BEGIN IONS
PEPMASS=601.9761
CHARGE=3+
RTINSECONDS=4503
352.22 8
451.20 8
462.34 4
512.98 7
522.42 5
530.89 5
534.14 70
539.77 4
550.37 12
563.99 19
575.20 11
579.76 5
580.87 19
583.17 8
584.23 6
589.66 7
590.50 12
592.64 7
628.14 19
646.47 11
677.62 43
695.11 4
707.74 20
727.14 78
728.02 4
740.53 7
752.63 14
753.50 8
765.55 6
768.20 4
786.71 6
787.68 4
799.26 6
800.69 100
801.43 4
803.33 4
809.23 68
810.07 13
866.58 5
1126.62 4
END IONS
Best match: GFM[Oxidation]VVKPYGYALWEK
Estimated confidence: 99%
Lower-ranked matches: none close
Mods: oxidation on M3
Formula: C88H126N18O21S
Mass error: -0.1 ppm
Explained intensity: 75%
Bonds covered: 11 of 14
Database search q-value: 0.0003
Taxon: Clostridioides difficile
Order taken from the database: P7-Y8, W13-K15
Explained peaks: 800.69 -> y13 2+, 727.14 -> y12 2+, 534.14 -> y13 3+, 809.23 -> y6, 677.62 -> y11 2+, 628.14 -> y10 2+, 563.99 -> y9 2+, 810.07 -> y6 isotope, 550.37 -> b5, 646.47 -> y5, 575.20 -> y4, 352.22 -> b3, 583.17 -> y14 3+, 451.20 -> b4, 866.58 -> y7, 579.76 -> b10 2+, 1126.62 -> y9, 462.34 -> y3

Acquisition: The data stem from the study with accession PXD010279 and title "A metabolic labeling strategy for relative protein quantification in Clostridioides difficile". Material from Clostridioides difficile 630 was analysed. Sample details: strain: 630Δerm; material: cells; extract: cytosolic protein fraction; medium: brain heart infusion (BHI) complex medium; time: late exponential phase; internal standard: 15N-labelled cells grown on 15N-CDCM. Digest: trypsin. Fragmentation by CID; spectra measured on LTQ Orbitrap Velos. The fragment scans are low resolution (about ±0.5 m/z).